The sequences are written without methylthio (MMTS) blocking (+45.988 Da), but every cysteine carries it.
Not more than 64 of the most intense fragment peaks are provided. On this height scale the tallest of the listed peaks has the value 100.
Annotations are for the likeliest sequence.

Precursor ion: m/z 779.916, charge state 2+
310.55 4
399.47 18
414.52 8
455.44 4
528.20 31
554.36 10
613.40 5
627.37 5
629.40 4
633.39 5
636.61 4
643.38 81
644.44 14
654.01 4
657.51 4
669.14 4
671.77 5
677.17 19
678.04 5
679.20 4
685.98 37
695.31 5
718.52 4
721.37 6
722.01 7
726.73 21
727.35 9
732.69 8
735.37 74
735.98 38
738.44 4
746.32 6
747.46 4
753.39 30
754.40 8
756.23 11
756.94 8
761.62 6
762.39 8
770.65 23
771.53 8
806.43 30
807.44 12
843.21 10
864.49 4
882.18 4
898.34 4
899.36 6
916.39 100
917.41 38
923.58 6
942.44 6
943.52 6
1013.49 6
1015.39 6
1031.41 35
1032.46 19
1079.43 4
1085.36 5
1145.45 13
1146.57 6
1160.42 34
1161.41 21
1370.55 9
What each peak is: y4 at 399.47, y6 +PF at 643.38, y7 +Y at 806.43, y9 +PQ at 1031.41, y10 +N at 1145.45, b5 at 528.20, b7 +PQ at 753.39, b8 +Y at 916.39, b10 +PF at 1160.42, b12 +PI at 1370.55, b8-H2O at 898.34, b8-NH3 at 899.36, b12²⁺ or y12-H2O²⁺ at 685.98, b13²⁺ or b7-H2O at 735.37, prec-H2O²⁺ at 770.65, y6 13C at 644.44, b7 13C at 754.40, y7 13C at 807.44, b8 13C at 917.41, y9 13C at 1032.46, y10 13C at 1146.57, b10 13C at 1161.41
Assignment: GLDKNPQYPFPIVA - almost certain, 99%
Mods: none | Bonds covered: 6 of 13 | Source protein: NADP-dependent oxidoreductase domain-containing protein (BEMITA_LOCUS11963, A0A9P0AK48) | Position in protein: 330-343 | Observed mass: 1557.817 Da | Residues whose order the peaks leave open: G1-K4, P6-Q7, P9-F10, P11-I12, V13-A14

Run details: Sample source (organism): Bemisia tabaci. Experimental condition: material: whole adult insects; medium: cotton seedlings. Proteins were cut into peptides with trypsin. Mass spectrometer: LTQ Orbitrap Velos. Fragment m/z values are accurate only to about 0.5.